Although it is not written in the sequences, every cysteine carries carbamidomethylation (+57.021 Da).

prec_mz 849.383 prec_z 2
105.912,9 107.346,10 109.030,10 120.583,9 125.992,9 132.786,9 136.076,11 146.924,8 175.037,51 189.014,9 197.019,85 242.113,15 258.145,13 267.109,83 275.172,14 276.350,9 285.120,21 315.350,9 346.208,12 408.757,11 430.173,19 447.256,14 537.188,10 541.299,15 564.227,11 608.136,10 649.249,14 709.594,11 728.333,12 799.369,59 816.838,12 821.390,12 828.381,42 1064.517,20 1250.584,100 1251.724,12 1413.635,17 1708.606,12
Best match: (carb)-GPSYGEDVSNTTTAQK
Probability correct: 90%
Modified residues: carbamylation on the N-terminus
Monoisotopic mass: 1696.7540 Da
Bond coverage: 7 of 15
Precursor neutral mass: 1696.751 Da
Residues whose order the peaks leave open: P2-S3, G5-E6, D7-T12, Q15-K16
Interpreted peaks:
275.172 → y2
346.208 → y3
447.256 → y4
1064.517 → y10
1250.584 → y12
1413.635 → y13
799.369 → y15(2+)
285.120 → b3
258.145 → y2-NH3
267.109 → b3-H2O
430.173 → b4-H2O
649.249 → internal PSYGED
136.076 → Y immonium

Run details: Organism: Homo sapiens. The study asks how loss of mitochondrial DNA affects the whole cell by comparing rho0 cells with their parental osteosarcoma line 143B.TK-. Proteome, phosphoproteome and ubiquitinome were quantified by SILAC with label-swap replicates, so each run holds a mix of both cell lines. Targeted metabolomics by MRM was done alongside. Experimental condition: material: cells; strain: 143B.TK- and its rho0 derivative (mixed); method: SILAC labelling, Q Exactive; silac mix: rho0 cells versus parental 143B.TK- cells. Enzyme: trypsin. Fragmentation was done with HCD.